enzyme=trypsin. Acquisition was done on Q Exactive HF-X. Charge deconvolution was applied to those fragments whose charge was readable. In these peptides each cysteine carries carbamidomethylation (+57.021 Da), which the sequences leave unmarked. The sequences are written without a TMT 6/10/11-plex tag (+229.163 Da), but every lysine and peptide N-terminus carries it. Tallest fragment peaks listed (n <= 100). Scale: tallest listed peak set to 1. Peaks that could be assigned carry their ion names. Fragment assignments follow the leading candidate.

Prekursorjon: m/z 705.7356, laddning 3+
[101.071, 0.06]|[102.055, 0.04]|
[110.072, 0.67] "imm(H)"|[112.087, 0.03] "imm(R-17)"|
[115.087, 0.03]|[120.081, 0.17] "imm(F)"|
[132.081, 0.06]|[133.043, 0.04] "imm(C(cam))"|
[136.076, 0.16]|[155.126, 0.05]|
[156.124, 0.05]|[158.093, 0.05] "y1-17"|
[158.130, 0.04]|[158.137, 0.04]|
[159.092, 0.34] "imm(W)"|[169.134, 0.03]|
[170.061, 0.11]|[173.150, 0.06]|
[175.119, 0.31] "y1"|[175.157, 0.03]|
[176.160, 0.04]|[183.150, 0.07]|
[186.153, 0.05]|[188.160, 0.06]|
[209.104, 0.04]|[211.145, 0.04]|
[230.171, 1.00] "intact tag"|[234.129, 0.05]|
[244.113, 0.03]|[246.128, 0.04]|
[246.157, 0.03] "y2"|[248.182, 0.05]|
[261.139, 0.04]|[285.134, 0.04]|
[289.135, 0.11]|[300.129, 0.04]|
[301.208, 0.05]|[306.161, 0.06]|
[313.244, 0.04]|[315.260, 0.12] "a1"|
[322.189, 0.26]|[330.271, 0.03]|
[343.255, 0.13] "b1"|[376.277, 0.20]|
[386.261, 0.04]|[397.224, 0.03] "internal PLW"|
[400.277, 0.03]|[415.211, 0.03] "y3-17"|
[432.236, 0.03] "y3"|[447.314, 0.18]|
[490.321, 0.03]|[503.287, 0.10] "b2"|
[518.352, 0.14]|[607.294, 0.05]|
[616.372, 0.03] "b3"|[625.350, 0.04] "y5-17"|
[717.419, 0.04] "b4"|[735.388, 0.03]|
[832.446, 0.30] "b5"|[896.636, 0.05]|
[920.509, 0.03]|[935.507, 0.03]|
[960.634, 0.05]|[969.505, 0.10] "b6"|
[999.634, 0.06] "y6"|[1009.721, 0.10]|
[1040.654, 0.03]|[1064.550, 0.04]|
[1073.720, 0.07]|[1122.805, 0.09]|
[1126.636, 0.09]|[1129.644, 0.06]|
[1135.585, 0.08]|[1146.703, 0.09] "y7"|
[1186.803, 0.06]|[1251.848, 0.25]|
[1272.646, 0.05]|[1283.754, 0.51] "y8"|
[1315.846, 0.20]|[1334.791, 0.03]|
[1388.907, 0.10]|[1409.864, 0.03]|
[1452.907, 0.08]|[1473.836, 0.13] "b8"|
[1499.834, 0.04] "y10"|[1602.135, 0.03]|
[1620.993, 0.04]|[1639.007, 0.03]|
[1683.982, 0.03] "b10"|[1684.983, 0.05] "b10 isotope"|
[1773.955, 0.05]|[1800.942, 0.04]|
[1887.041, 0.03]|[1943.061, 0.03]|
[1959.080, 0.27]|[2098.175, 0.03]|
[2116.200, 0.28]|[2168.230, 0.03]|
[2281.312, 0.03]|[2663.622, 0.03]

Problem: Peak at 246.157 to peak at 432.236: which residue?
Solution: Peak-to-peak difference 186.079; matches tryptophan (W), residue mass 186.079.

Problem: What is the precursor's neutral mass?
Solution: Using (m/z − 1.00728) × 3, the mass is 2114.185 Da.

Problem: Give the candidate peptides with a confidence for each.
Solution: ICLTDHFKPLWAR [0.99]

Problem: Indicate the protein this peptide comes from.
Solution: Ubiquitin-fold modifier-conjugating enzyme 1 (UFC1, Q9Y3C8), residues 115 to 127.

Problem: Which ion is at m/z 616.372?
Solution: Assignment for m/z 616.372: b3, i.e. the first 3 residues (ICL), charge 1+.

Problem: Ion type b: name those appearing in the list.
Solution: b1, b2, b3, b4, b5, b6, b8 and b10.

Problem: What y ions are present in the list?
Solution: y1, y2, y3, y6, y7, y8 and y10.